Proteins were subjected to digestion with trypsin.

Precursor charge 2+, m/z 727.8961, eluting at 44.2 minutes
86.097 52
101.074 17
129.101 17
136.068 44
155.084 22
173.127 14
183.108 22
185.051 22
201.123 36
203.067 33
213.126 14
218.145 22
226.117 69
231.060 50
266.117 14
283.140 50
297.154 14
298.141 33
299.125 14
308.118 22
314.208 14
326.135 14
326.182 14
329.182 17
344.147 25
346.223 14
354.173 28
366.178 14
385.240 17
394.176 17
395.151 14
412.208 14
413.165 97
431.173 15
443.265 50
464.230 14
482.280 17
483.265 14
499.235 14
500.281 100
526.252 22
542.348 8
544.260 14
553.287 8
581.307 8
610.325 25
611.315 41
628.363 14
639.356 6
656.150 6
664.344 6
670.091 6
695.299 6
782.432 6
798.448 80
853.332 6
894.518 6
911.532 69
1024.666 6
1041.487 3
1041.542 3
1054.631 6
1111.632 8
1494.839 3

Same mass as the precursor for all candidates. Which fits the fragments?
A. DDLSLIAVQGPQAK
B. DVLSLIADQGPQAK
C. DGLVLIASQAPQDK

(A)

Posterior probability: 99%
Peak annotations:
| m/z | ion |
|---|---|
| 218.145 | y2 |
| 443.265 | y4 |
| 500.281 | y5 |
| 628.363 | y6 |
| 798.448 | y8 |
| 911.532 | y9 |
| 1111.632 | y11 |
| 231.060 | b2 |
| 344.147 | b3 |
| 431.173 | b4 |
| 544.260 | b5 |
| 129.101 | y1-H2O |
| 201.123 | y2-NH3 |
| 329.182 | y3-NH3 |
| 483.265 | y5-NH3 |
| 611.315 | y6-NH3 |
| 894.518 | y9-NH3 |
| 326.135 | b3-H2O |
| 413.165 | b4-H2O |
| 526.252 | b5-H2O |
| 639.356 | b6-H2O |
| 203.067 | a2 |
| 155.084 | int. GP |
| 226.117 | int. PQ |
| 283.140 | int. QGP |
| 297.154 | int. PQA |
| 314.208 | int. LSL |
| 354.173 | int. GPQA |
| 385.240 | int. SLIA |
| 86.097 | immonium L/I |
| 101.074 | immonium Q |